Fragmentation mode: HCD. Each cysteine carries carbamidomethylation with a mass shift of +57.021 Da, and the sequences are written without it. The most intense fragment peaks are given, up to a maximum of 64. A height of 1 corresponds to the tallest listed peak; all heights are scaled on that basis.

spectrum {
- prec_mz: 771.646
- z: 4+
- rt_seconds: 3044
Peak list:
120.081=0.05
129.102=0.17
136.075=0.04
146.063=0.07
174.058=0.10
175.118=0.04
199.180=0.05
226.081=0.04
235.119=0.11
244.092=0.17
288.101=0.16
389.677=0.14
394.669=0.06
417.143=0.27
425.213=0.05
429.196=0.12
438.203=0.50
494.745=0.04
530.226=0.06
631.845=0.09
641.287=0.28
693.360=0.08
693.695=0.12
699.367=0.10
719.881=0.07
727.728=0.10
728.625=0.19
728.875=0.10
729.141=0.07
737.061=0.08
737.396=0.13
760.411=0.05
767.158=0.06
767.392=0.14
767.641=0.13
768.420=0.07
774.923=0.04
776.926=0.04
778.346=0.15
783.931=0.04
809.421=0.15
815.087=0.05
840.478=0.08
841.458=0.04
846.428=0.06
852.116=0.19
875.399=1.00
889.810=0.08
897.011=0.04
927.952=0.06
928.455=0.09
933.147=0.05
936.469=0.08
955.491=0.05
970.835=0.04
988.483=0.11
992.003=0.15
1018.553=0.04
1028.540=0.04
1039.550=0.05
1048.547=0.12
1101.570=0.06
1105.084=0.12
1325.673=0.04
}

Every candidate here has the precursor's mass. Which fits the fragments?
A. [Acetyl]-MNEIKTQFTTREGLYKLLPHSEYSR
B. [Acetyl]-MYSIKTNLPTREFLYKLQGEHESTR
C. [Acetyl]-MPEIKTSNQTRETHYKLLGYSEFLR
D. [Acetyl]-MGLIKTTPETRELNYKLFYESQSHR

Selected: A, [Acetyl]-MNEIKTQFTTREGLYKLLPHSEYSR.

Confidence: 99%
Assignments: 875.399 (y7), 438.203 (y7²⁺), 641.287 (y5), 417.143 (b3), 852.116 (y21³⁺), 244.092 (int. NE), 288.101 (b2), 778.346 (y6), 992.003 (b16²⁺), 809.421 (y20³⁺), 767.392 (parent-NH3⁴⁺), 389.677 (y6²⁺), 767.641 (parent-NH3⁴⁺ 13C), 737.396 (b18³⁺ 13C), 1048.547 (b17²⁺), 429.196 (y7-H2O²⁺), 1105.084 (b18²⁺), 988.483 (y8), 235.119 (int. PH), 174.058 (b1), 699.367 (b17³⁺), 928.455 (b15²⁺ 13C), 737.061 (b18³⁺), 889.810 (y22³⁺), 146.063 (a1), 846.428 (b14²⁺), 1101.570 (y9), 927.952 (b15²⁺), 530.226 (b4), 425.213 (y3), 120.081 (Imm-F), 136.075 (Imm-Y), 970.835 (y24³⁺), 494.745 (y8²⁺), 175.118 (y1), 226.081 (int. NE-H2O)